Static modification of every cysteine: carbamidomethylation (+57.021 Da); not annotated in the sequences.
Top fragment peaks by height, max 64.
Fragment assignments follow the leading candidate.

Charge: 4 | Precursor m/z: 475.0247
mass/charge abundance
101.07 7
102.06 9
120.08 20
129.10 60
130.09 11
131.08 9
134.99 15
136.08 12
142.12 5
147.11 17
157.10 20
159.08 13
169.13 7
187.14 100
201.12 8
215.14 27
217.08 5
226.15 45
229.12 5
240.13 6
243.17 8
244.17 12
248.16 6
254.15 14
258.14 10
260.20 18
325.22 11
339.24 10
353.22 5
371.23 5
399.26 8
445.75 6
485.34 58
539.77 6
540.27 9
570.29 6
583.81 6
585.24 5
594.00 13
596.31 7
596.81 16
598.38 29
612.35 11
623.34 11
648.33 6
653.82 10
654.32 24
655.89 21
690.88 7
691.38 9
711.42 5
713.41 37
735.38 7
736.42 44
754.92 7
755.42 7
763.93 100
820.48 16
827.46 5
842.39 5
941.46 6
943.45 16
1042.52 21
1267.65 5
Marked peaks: 101.07 = Q immonium, 102.06 = E immonium, 129.10 = a2, 130.09 = y1-17, 131.08 = int. GT-28, 147.11 = y1, 157.10 = b2, 159.08 = int. GT, 187.14 = int. TI-28, 201.12 = int. EV-28, 215.14 = int. TI, 217.08 = int. TD, 226.15 = int. PK, 229.12 = int. EV, 240.13 = b3-18, 243.17 = y4(2+), 258.14 = b3, 260.20 = y2, 325.22 = int. VPK, 339.24 = int. PKL, 353.22 = b4-18, 371.23 = b4, 399.26 = y10(3+), 485.34 = y4, 583.81 = b11-18(2+), 598.38 = y10(2+), 648.33 = b12-18(2+), 655.89 = y11(2+), 713.41 = y12(2+), 754.92 = y13-18(2+), 755.42 = y13-17(2+), 763.93 = y13(2+), 820.48 = y14(2+)
Plausible peptides:
1) VGTITDDVRVQEVPKLK, probability 99%
Chemical formula: C83H145N23O27
Theoretical neutral mass: 1896.0680 Da
Organism: Homo sapiens
Measured neutral mass: 1896.070 Da

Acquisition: Sample species: Homo sapiens. Experimental condition: run type: fraction series; material: ureter tissue; clinical group: healthy; extract: whole tissue protein extract, OFFGel isoelectric focusing prefractionation, tryptic digest; method: Q Exactive, 120 min reversed-phase gradient, DDA; fraction: OFFGel fraction 6. Ion dissociation was performed by HCD.